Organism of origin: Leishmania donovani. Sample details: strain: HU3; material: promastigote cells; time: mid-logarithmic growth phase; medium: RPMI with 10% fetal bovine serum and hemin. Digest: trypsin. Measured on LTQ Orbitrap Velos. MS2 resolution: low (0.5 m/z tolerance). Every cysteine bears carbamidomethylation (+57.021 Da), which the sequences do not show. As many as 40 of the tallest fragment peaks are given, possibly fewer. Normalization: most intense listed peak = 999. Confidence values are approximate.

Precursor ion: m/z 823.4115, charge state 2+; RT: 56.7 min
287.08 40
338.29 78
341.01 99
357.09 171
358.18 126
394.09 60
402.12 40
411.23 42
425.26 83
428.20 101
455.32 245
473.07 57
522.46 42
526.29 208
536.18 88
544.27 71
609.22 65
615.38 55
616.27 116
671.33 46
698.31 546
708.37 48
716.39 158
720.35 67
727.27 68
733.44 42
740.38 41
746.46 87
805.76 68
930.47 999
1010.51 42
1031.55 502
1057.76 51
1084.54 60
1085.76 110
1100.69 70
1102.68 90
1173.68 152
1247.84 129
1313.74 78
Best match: ADSGAAAATPSTVNEVGK - 90%
Monoisotopic mass: 1644.7955 Da | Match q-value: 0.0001 | Observed mass: 1644.808 Da | Order not fixed by the main ion series: A1-A5, P10-S11, T12-V13, N14-K18
Ion assignments:
| m/z | ion |
|---|---|
| 402.12 | b5 |
| 455.32 | b6-H2O |
| 526.29 | b7-H2O |
| 544.27 | b7 |
| 615.38 | b8 |
| 698.31 | b9-H2O |
| 716.39 | b9 |
| 746.46 | y7 |
| 930.47 | y9 |
| 1031.55 | y10 |
| 1084.54 | y11-H2O |
| 1100.69 | b13 |
| 1102.68 | y11 |
| 1173.68 | y12 |